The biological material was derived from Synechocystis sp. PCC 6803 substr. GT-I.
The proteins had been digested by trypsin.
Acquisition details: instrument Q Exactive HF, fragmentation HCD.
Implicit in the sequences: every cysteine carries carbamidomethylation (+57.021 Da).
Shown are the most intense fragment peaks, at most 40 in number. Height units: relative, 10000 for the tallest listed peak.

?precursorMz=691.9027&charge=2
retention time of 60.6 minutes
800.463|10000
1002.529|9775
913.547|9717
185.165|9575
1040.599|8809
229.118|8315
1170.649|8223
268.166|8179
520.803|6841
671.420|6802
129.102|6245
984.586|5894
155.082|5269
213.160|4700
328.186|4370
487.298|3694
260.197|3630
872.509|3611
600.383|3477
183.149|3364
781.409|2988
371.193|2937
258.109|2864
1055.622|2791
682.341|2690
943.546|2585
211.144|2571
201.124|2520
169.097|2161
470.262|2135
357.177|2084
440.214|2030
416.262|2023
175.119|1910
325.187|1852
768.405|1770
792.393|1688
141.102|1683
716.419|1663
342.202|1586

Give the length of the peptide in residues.
Length: 14 residues.

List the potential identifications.
1) VLDAALEAIAAGIR [0.99]

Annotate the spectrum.
m/z 175.119: y1
m/z 185.165: a2
m/z 201.124: LD-CO internal
m/z 213.160: b2
m/z 229.118: LD internal
m/z 258.109: DAA internal
m/z 328.186: b3
m/z 371.193: LDAA internal
m/z 416.262: y4
m/z 470.262: b5
m/z 487.298: y5
m/z 600.383: y6
m/z 671.420: y7
m/z 800.463: y8
m/z 913.547: y9
m/z 984.586: y10
m/z 1055.622: y11
m/z 1170.649: y12

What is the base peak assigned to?
m/z 800.463 represents y8, namely the last 8 residues (EAIAAGIR), charge 1+.

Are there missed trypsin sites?
Missed cleavages: none.

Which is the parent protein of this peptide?
Succinyl-CoA synthetase (sucD, P74286), residues 77 to 90.